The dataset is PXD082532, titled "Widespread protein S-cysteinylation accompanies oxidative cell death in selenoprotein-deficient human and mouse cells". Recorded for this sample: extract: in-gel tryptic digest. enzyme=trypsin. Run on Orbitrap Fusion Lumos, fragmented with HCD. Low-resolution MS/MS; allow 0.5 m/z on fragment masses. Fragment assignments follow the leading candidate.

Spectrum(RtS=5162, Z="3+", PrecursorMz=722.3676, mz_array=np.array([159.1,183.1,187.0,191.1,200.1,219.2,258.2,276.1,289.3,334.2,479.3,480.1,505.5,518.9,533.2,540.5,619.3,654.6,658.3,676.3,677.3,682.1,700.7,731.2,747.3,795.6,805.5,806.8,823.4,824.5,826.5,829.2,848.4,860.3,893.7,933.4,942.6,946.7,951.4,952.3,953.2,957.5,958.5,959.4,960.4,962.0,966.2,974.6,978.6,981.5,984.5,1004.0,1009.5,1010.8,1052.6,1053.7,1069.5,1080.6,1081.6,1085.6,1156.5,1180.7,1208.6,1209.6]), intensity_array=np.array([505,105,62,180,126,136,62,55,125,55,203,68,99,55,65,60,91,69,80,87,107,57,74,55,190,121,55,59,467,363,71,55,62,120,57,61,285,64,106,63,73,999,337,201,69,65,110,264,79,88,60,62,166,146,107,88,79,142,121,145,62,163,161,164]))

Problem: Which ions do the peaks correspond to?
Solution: 159.1 immonium W, 289.3 y2, 479.3 y8++, 505.5 b8++, 619.3 y5, 658.3 b6-H2O, 676.3 b6, 747.3 y6, 805.5 b7-H2O, 823.4 b7, 860.3 y7, 957.5 y8, 958.5 y8 M+1, 981.5 a8, 1009.5 b8, 1080.6 b9, 1081.6 b9 M+1, 1085.6 y9, 1156.5 y10, 1208.6 b10

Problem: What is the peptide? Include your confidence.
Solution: RVYIGSFWAQPLQNTDNR
Chance of being right: 0.99

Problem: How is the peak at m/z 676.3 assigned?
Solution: The ion at m/z 676.3 is b6, corresponding to the first 6 residues (RVYIGS), charge 1+.

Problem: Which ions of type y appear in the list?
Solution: y2, y5, y6, y7, y8, y9 and y10.